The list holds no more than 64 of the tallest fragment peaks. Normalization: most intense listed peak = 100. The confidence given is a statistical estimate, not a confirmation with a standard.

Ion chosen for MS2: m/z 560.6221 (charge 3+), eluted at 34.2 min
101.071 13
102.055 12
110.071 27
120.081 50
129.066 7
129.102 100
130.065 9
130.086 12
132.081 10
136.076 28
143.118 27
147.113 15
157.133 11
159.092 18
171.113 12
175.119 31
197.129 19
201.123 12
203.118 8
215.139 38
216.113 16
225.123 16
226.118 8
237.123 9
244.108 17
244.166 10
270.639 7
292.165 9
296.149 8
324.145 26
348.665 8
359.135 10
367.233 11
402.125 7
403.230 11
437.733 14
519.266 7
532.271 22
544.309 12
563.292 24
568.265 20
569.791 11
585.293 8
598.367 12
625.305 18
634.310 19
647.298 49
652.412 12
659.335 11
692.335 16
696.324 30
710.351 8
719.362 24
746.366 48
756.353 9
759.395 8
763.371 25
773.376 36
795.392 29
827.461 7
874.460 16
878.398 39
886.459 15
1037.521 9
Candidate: ELGLETYKVN[Deamidated]EVER [high]
Modified residues: deamidation on N10 | Chemical formula: C73H118N18O27 | Calculated monoisotopic mass: 1678.8414 Da | Precursor error: +1.8 ppm | Matched intensity: 32% | Backbone bonds with an ion: 10 of 13 | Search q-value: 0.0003 | Neutral mass: 1678.844 Da | Residues whose order the peaks leave open: E1-L2, G3-L4, V12-E13
Identified fragments: 175.119 y1+, 403.230 y3+, 532.271 y4+, 647.298 y5+, 746.366 y6+, 874.460 y7+, 437.733 y7++, 1037.521 y8+, 519.266 y8++, 569.791 y9++, 634.310 y10++, 719.362 y12++, 625.305 y10-H2O++, 710.351 y12-H2O++, 225.123 b2-H2O+, 102.055 a1+, 215.139 a2+, 136.076 Y immonium

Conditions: Species sampled: Homo sapiens. Sample conditions: material: right atrium biopsy; clinical group: mitral valve regurgitation; fraction: 6. The sample was digested using trypsin. Acquisition details: instrument Q Exactive, fragmentation HCD.